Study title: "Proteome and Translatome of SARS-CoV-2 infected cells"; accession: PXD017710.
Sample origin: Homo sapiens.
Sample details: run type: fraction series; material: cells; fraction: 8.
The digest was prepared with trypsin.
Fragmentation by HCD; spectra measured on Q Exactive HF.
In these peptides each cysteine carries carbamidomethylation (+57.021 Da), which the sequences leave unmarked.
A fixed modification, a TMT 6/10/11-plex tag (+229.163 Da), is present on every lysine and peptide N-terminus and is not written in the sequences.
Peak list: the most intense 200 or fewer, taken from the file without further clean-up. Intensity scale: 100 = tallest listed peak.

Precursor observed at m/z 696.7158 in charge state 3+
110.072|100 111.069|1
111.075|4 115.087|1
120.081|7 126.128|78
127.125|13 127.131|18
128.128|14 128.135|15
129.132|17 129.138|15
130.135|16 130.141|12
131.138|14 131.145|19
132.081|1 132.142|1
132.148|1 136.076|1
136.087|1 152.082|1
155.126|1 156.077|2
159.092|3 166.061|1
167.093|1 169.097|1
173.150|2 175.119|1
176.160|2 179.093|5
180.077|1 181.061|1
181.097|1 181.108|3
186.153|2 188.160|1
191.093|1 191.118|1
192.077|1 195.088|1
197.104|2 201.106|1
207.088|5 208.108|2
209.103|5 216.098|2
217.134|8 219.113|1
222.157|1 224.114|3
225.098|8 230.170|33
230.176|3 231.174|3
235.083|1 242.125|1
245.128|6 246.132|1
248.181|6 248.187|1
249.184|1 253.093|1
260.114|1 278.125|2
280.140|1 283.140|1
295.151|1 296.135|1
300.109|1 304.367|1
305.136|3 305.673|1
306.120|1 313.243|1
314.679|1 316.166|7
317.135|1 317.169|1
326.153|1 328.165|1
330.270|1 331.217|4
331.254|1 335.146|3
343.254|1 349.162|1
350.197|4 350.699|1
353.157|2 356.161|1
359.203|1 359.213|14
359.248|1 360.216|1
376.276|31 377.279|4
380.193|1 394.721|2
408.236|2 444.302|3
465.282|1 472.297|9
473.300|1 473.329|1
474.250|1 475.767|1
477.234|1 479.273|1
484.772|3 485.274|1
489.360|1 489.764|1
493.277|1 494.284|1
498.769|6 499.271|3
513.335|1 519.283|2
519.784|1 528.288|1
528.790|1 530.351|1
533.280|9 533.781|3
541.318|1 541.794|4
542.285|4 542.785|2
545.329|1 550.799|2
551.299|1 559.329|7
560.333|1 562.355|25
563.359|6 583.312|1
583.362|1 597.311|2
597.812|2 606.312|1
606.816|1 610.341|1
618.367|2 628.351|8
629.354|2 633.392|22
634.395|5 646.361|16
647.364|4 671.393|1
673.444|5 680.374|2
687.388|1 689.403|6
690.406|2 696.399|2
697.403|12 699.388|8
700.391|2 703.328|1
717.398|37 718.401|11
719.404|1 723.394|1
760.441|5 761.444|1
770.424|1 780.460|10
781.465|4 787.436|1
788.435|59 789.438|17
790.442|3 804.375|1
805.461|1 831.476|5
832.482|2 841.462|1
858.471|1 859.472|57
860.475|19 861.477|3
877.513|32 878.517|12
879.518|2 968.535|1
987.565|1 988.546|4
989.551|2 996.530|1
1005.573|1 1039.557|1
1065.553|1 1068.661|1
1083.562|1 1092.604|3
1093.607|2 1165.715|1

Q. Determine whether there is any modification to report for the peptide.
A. No.

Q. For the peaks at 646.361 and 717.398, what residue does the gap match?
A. The gap amounts to 71.037; the matching residue is alanine (A) at residue mass 71.037.

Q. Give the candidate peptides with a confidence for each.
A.
#1 EISSAAAHSQPFAWK (very strong, 99%)

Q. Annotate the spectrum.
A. 376.276 y1, 562.355 y2, 633.392 y3, 780.460 y4, 877.513 y5, 1005.573 y6, 1092.604 y7, 359.213 b1, 472.297 b2, 559.329 b3, 646.361 b4, 717.398 b5, 788.435 b6, 859.472 b7, 996.530 b8, 498.769 b8++, 1083.562 b9, 542.285 b9++, 606.312 b10++, 359.248 y1-NH3, 545.329 y2-NH3, 988.546 y6-NH3, 541.318 b3-H2O, 628.351 b4-H2O, 699.388 b5-H2O, 770.424 b6-H2O, 841.462 b7-H2O, 489.764 b8-H2O++, 1065.553 b9-H2O, 533.280 b9-H2O++, 597.311 b10-H2O++, 331.217 a1, 444.302 a2, 618.367 a4, 689.403 a5, 760.441 a6, 831.476 a7, 968.535 a8, 181.108 int(AH-CO), 191.118 int(FA-CO), 197.104 int(HS-CO), 207.088 int(HS-H2O), 209.103 int(AH), 216.098 int(SQ), 217.134 int(PF-CO), 219.113 int(FA), 225.098 int(HS), 245.128 int(PF), 278.125 int(AHS-H2O), 280.140 int(AAH), 296.135 int(AHS), 316.166 int(PFA), 335.146 int(HSQ-H2O), 353.157 int(HSQ), 110.072 Imm-H, 120.081 Imm-F, 159.092 Imm-W, 230.170 whole tag, 126.128 reporter ion, 127.125 reporter ion, 127.131 reporter ion, 128.128 reporter ion, 128.135 reporter ion, 129.132 reporter ion, 129.138 reporter ion, 130.135 reporter ion, 130.141 reporter ion, 131.138 reporter ion, 131.145 reporter ion, 111.075 Imm-H 13C, 132.142 reporter ion 13C, 132.148 reporter ion 13C, 231.174 whole tag 13C, 246.132 int(PF) 13C, 317.169 int(PFA) 13C, 360.216 b1 13C, 377.279 y1 13C, 473.300 b2 13C, 499.271 b8++ 13C, 533.781 b9-H2O++ 13C, 542.785 b9++ 13C, 560.333 b3 13C, 563.359 y2 13C, 597.812 b10-H2O++ 13C, 606.816 b10++ 13C, 629.354 b4-H2O 13C, 634.395 y3 13C, 647.364 b4 13C, 690.406 a5 13C, 700.391 b5-H2O 13C, 718.401 b5 13C, 719.404 b5 13C2, 761.444 a6 13C, 781.465 y4 13C, 789.438 b6 13C, 790.442 b6 13C2, 832.482 a7 13C, 860.475 b7 13C, 861.477 b7 13C2, 878.517 y5 13C, 879.518 y5 13C2, 989.551 y6-NH3 13C, 1093.607 y7 13C

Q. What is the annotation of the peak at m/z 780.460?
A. It is y4 at m/z 780.460: the last 4 residues (FAWK), charge 1+.

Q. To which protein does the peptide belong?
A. Gem-associated protein 4 (GEMIN4, P57678), residues 52 to 66.

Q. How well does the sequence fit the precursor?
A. Calculated m/z 696.7141 implies an error of +2.4 ppm.

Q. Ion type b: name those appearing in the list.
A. b1, b2, b3, b4, b5, b6, b7, b8, b9 and b10.